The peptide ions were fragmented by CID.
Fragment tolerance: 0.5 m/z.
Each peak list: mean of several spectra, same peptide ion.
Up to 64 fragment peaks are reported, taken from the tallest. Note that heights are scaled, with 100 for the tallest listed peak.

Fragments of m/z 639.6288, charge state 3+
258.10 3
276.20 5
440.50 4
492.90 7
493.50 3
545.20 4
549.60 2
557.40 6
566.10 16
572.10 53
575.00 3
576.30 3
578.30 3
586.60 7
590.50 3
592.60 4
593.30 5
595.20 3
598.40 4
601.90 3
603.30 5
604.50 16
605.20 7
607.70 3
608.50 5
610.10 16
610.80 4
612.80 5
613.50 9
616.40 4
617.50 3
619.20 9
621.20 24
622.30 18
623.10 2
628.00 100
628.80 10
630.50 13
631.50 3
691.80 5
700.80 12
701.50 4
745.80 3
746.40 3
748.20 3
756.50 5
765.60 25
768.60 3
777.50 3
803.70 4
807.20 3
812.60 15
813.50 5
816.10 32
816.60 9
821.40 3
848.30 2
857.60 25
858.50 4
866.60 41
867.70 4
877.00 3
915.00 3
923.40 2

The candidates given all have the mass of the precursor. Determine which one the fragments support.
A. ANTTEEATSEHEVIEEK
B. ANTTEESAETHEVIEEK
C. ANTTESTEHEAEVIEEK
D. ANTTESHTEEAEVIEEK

The answer is B, ANTTEESAETHEVIEEK. b and y ion matches: 11 for A, 14 for B, 12 for C and 12 for D.

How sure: near certain
Fragment assignments: y2 at 276.20, y8++ at 492.90, y9++ at 557.40, y15-H2O+++ at 572.10, y12++ or b13++ at 700.80, y6 at 746.40, y13++ at 765.60, b15-H2O++ at 812.60, y14++ at 816.10, y15-H2O++ at 857.60, y15++ at 866.60